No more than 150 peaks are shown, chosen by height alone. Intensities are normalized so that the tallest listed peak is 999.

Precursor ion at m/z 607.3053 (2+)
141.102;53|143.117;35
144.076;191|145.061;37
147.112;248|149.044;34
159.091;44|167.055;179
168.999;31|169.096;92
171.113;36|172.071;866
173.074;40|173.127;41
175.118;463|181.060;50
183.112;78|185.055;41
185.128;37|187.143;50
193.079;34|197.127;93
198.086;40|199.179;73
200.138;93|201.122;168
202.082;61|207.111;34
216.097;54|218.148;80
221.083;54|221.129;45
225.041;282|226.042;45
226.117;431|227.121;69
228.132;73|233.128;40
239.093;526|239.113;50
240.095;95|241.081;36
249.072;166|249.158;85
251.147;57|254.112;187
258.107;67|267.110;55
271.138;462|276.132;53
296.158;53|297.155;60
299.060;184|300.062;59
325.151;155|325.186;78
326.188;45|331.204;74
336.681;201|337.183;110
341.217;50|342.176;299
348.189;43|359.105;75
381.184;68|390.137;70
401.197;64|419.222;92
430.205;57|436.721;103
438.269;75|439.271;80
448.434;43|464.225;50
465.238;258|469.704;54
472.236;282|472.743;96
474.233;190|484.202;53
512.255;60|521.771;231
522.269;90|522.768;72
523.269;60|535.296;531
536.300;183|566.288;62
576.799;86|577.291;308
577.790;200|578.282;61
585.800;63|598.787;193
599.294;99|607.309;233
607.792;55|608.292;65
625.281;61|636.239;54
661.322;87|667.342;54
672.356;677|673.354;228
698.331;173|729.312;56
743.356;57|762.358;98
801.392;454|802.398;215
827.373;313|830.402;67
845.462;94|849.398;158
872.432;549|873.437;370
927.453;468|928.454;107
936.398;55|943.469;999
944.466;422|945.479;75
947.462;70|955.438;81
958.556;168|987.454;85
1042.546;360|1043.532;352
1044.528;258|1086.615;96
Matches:
* [Carbamyl]-QVAAEHGFGVR - 90%
Modified residues: carbamylation on the N-terminus
Chemical formula: C52H80N18O16
Calculated mass: 1212.6000 Da
Intensity explained: 48%
Protein's organism: Rattus norvegicus
Observed mass: 1212.596 Da
Stretches of unproven order: G7-F8, G9-V10
Fragment matches: 943.469 y9; 172.071 b1; 672.356 y6; 872.432 y8; 535.296 y5; 175.118 y1; 271.138 b2; 801.392 y7; 944.466 y9 isotope; 873.437 y8 isotope; 1042.546 y10; 342.176 b3; 472.236 y9²⁺; 521.771 y10²⁺; 673.354 y6 isotope; 802.398 y7 isotope; 336.681 y6²⁺; 598.787 precursor-NH3²⁺; 144.076 a1; 254.112 b2-NH3; 536.300 y5 isotope; 325.151 b3-NH3; 337.183 y6²⁺ isotope; 436.721 y8²⁺; 599.294 precursor-NH3²⁺ isotope; 472.743 y9²⁺ isotope; 522.269 y10²⁺ isotope; 331.204 y3; 522.768 y10²⁺ 2nd isotope; 401.197 y7²⁺; 523.269 y10²⁺ 3rd isotope; 173.074 b1 isotope; 171.113 internal VA; 143.117 internal VA-CO

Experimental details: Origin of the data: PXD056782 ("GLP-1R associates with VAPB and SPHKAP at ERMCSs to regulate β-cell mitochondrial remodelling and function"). Sample organism: Rattus norvegicus. The study asks how the activated GLP-1 receptor in pancreatic beta cells links to mitochondrial remodelling. Anti-FLAG co-immunoprecipitates from rat INS-1 832/3 cells stably expressing SNAP/FLAG-tagged human GLP-1R were analysed by label-free LC-MS/MS to define receptor interactors under vehicle versus brief agonist stimulation. Cleavage enzyme: trypsin. Mass spectrometer: Q Exactive. Fragmentation method: HCD.